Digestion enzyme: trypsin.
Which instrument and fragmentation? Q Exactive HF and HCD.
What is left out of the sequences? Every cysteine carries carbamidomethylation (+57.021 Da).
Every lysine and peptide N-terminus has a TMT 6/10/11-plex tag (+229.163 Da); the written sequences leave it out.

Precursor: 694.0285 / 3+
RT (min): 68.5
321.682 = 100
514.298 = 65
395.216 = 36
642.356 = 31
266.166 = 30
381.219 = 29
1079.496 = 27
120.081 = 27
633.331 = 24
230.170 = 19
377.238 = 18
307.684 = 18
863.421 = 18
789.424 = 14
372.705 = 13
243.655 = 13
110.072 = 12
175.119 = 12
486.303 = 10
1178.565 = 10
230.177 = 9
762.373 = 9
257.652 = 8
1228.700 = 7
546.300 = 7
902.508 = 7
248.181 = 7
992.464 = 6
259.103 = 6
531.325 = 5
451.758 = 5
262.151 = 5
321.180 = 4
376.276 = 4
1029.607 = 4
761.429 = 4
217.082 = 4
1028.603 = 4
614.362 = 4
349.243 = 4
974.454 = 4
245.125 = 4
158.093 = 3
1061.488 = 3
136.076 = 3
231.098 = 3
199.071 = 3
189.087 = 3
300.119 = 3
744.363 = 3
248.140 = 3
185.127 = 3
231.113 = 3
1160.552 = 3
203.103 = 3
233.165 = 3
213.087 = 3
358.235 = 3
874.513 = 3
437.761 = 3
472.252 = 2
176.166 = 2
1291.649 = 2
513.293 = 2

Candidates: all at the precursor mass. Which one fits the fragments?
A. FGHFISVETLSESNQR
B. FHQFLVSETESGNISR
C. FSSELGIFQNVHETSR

B fits best. Matches (b and y ions) = 2 for A, 19 for B and 3 for C.

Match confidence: 99%
What each peak is: [(321.682, "b3(2+)"), (514.298, "b2"), (395.216, "b4(2+)"), (642.356, "b3"), (1079.496, "y10"), (120.081, "immonium F"), (633.331, "y6"), (230.170, "whole tag"), (377.238, "b1"), (863.421, "y8"), (789.424, "b4"), (110.072, "immonium H"), (175.119, "y1"), (486.303, "a2"), (1178.565, "y11"), (762.373, "y7"), (257.652, "b2(2+)"), (546.300, "y5"), (902.508, "b5"), (992.464, "y9"), (259.103, "internal-SGN"), (451.758, "b5(2+)"), (262.151, "y2"), (761.429, "a4"), (217.082, "internal-SE"), (614.362, "a3"), (349.243, "a1"), (974.454, "y9-18"), (245.125, "y2-17"), (158.093, "y1-17"), (1061.488, "y10-18"), (231.098, "internal-ET"), (199.071, "internal-SE-18"), (189.087, "internal-SE-28"), (744.363, "y7-18"), (1160.552, "y11-18"), (203.103, "internal-ET-28"), (213.087, "internal-ET-18"), (874.513, "a5"), (472.252, "y4-17"), (1291.649, "y12")]